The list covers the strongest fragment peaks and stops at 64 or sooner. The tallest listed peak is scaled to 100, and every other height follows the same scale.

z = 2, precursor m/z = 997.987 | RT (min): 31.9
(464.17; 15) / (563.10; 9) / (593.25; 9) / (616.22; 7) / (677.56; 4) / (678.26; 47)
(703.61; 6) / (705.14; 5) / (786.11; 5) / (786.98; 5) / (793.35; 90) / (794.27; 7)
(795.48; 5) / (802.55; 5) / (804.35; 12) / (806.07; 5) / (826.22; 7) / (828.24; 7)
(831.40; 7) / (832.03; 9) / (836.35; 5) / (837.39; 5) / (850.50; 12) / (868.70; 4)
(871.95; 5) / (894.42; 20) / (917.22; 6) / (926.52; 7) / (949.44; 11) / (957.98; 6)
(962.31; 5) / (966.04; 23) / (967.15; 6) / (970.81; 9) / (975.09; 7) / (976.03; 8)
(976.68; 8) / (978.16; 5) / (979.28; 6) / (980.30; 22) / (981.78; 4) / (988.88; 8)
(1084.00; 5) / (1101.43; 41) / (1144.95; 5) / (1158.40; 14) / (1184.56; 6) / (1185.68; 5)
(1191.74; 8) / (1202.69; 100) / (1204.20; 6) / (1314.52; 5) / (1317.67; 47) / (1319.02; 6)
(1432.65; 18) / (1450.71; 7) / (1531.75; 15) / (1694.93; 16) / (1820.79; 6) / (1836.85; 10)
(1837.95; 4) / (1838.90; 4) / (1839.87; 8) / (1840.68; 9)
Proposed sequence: (tmt)-AYVDDTPAEQMK(ac)AER [0.99]
Monoisotopic mass: 1993.9618 Da
Matched intensity: 59%
Backbone bonds with an ion: 9 of 14
Protein's organism: Homo sapiens
Precursor neutral mass: 1993.959 Da
Residues whose order the peaks leave open: P7-E9, Q10-M11, K12-E14
Fragment ions:
* 464.17 = b_2+
* 563.10 = b_3+
* 678.26 = b_4+
* 793.35 = b_5+
* 794.27 = b_5+ isotope
* 804.35 = y_6+
* 894.42 = b_6+
* 988.88 = p-H2O++
* 1101.43 = y_9+
* 1184.56 = y_10-H2O+
* 1191.74 = b_9+
* 1202.69 = y_10+
* 1317.67 = y_11+
* 1432.65 = y_12+
* 1450.71 = b_11+
* 1531.75 = y_13+
* 1694.93 = y_14+
* 1820.79 = b_14+

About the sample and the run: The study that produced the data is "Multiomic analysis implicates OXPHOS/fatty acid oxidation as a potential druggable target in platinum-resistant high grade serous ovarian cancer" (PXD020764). Source species: Homo sapiens. Conditions of this sample: material: cells; health: high grade serous ovarian cancer; extract: acetyl-lysine peptide enrichment (acetylome); multiplexed conditions: cell line pairs (platinum-sensitive and resistant), carboplatin 8 h, 24 h or vehicle, plus bridge channel. Digestion enzyme: trypsin. Which instrument and fragmentation? Orbitrap Fusion and CID. Fragment tolerance: 0.5 m/z.